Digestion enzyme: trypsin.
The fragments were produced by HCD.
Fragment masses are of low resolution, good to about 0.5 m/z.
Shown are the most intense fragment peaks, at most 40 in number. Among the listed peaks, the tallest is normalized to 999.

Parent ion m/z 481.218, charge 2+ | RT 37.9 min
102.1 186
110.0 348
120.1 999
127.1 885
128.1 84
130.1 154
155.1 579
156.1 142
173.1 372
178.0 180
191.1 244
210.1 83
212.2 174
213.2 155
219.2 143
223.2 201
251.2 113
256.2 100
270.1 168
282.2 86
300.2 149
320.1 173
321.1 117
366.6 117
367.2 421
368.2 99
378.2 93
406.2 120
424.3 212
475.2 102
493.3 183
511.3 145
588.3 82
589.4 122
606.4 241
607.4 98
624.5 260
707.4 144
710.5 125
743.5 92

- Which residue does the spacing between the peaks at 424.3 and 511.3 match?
  gap=87.0; residue=serine (S); residue mass=87.0

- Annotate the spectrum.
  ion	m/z
y1	120.1
y2	191.1
b2	155.1
b3	212.2
b5	424.3
b6	511.3
b7	624.5
y1-H2O	102.1
y2-H2O	173.1
b5-H2O	406.2
b6-H2O	493.3
b7-H2O	606.4
a2	127.1
b7-H2O isotope	607.4

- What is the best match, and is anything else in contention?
  GPGPDSLM(ox)AT
Reliability: secure, 99%

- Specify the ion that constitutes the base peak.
  m/z 120.1 = y1; the last residue (T), charge 1+.

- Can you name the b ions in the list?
  b2, b3, b5, b6 and b7.

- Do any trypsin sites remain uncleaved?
  None present.